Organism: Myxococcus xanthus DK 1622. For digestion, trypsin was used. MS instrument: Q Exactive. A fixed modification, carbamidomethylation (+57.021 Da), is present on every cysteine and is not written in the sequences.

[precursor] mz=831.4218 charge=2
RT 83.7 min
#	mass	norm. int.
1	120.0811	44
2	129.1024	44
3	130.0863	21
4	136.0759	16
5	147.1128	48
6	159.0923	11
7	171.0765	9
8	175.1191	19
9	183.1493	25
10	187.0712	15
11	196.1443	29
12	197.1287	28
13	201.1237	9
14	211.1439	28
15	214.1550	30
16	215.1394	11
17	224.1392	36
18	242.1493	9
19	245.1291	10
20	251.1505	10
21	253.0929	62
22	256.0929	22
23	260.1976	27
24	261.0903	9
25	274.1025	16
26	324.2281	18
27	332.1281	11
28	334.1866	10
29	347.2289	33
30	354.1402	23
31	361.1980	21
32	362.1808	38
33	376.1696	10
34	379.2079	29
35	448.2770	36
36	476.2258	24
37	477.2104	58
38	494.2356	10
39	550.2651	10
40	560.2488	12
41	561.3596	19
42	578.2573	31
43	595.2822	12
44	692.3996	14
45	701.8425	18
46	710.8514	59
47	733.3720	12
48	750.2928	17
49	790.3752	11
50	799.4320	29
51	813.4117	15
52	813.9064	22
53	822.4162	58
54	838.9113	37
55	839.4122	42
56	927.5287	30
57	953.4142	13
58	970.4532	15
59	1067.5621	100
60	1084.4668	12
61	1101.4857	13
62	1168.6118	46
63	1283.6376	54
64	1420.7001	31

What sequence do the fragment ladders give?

Precursor at m/z 831.4218 and 2+, hence neutral mass 1660.829 Da.

With water plus a proton (19.018) as the starting point, the y ladder from the C-terminus reads:
y1 147.1128: +128.0950 = K
y2 260.1976: +113.0848 = L/I
y3 347.2289: +87.0313 = S
y4 448.2770: +101.0481 = T
y5 561.3596: +113.0826 = L/I
y6 692.3996: +131.0400 = M
y? 1067.5621: +375.1625 = a stretch that the mass alone does not identify
y? 1168.6118: +101.0497 = T
y? 1283.6376: +115.0258 = D
y? 1420.7001: +137.0625 = H
From the last y ion to the intact peptide (MH+): 241.14 = perhaps L/I + Q (order unknown)

Here is the b series, read from the N-terminus and starting from a proton (1.007):
b2 242.1493: +241.1420 = perhaps L/I + Q (order unknown)
b3 379.2079: +137.0586 = H
b4 494.2356: +115.0277 = D
b5 595.2822: +101.0466 = T
b7 839.4122: +244.1300 = perhaps F + P, or L/I + M (order unknown)
b8 970.4532: +131.0410 = M
b9 1101.4857: +131.0325 = M

These steps get as far as [241.1420]HDT[244.1300]MMLTSLK, leaving the gaps open. Leu and Ile weigh the same, so both are written L.

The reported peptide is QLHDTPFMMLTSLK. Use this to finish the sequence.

- QL: calculated 241.143, observed 241.1420
- PF: calculated 244.121, observed 244.1300
Total: 1660.832 Da calculated, 1660.829 Da from the precursor.

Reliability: 99%
Peak labels:
120.0811 immonium F
129.1024 y1-H2O
130.0863 y1-NH3
147.1128 y1
197.1287 internal LT-H2O
201.1237 internal SL
214.1550 a2
215.1394 internal LT
224.1392 b2-H2O
242.1493 b2
245.1291 internal PF
251.1505 internal LH
253.0929 internal HD
260.1976 y2
347.2289 y3
354.1402 internal HDT
361.1980 b3-H2O
362.1808 b3-NH3
376.1696 internal PFM
379.2079 b3
448.2770 y4
476.2258 b4-H2O
477.2104 b4-NH3
494.2356 b4
561.3596 y5
578.2573 b5-NH3
595.2822 b5
692.3996 y6
701.8425 y12-H2O²⁺
710.8514 y12²⁺
822.4162 precursor-H2O²⁺
839.4122 b7
953.4142 b8-NH3
970.4532 b8
1067.5621 y9
1084.4668 b9-NH3
1101.4857 b9
1168.6118 y10
1283.6376 y11
1420.7001 y12